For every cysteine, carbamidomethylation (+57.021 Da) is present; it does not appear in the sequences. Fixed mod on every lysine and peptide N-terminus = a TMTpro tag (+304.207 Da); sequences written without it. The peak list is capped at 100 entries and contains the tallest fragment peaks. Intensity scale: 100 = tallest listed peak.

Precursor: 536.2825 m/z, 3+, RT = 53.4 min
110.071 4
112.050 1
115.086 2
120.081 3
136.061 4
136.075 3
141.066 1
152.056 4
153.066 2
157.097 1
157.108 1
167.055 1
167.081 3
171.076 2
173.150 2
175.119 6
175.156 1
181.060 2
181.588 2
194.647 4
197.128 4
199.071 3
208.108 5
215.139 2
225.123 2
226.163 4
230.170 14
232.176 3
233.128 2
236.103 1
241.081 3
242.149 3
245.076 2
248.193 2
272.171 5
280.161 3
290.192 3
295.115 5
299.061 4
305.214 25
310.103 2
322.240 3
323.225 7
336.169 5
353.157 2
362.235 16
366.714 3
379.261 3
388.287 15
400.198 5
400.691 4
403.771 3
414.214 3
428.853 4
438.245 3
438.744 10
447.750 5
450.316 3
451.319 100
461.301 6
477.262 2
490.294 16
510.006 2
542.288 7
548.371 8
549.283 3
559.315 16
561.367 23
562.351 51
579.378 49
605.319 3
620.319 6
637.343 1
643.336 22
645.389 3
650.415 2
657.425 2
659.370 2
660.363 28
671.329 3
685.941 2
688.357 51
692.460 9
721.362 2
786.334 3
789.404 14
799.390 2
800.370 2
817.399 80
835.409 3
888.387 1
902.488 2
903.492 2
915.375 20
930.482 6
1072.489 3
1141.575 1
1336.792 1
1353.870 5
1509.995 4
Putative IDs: {"GQS(+79.97)EEIQK": 0.99}
Modified residues: phosphorylation on S3
Error: -0.2 ppm
Explained intensity: 59%
Bond coverage: 6 of 7
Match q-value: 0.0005
Protein match: Large ribosomal subunit protein eL24 (Rpl24, Q8BP67)
Position in protein: 62-69
Residues the ladder does not order: S3-E4
Assignments:
- 451.319: y1
- 226.163: y1++
- 579.378: y2
- 290.192: y2++
- 692.460: y3
- 362.235: b1
- 490.294: b2
- 786.334: b4
- 915.375: b5
- 561.367: y2-H2O
- 562.351: y2-NH3
- 559.315: b3-H3PO4
- 688.357: b4-H3PO4
- 817.399: b5-H3PO4
- 930.482: b6-H3PO4
- 242.149: int(IQ)
- 305.214: whole tag

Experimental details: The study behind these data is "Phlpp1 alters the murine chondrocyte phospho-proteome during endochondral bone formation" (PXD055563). Material from Mus musculus was analysed. Proteins were digested with trypsin. MS instrument: Orbitrap Fusion Lumos.